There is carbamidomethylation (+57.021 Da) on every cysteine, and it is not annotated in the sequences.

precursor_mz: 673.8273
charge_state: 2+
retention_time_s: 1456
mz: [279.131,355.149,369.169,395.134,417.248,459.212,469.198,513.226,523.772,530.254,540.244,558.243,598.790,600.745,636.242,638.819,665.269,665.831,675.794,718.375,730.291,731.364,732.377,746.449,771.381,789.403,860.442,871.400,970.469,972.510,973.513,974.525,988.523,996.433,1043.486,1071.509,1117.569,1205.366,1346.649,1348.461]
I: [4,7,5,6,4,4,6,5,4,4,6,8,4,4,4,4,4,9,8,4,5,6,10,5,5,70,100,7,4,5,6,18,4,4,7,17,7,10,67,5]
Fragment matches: 469.198 = b6-H2O | 558.243 = b7 | 730.291 = b9 | 732.377 = y6 | 771.381 = y7-H2O | 789.403 = y7 | 860.442 = y8 | 973.513 = y9 | 1043.486 = b12 | 1117.569 = y11
Top hit: GDGGSIAGDSILER (prob. 99%)
Mass error: -5.4 ppm; Share of listed intensity explained: 48%; Bond coverage: 7 of 13; Source protein: Anucleate primary sterigmata protein B (PDIGIT_LOCUS12093, A0A9W4UML6); Location: 767-780; Neutral mass: 1345.640 Da

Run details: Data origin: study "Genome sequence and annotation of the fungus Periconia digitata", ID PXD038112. organism=Periconia digitata. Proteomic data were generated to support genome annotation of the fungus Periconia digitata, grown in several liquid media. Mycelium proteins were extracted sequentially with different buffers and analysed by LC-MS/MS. The sample: strain: Y3 (CNCM I-4278); material: mycelium. Protein digestion was performed with trypsin. Mass spectrometer used: timsTOF Pro.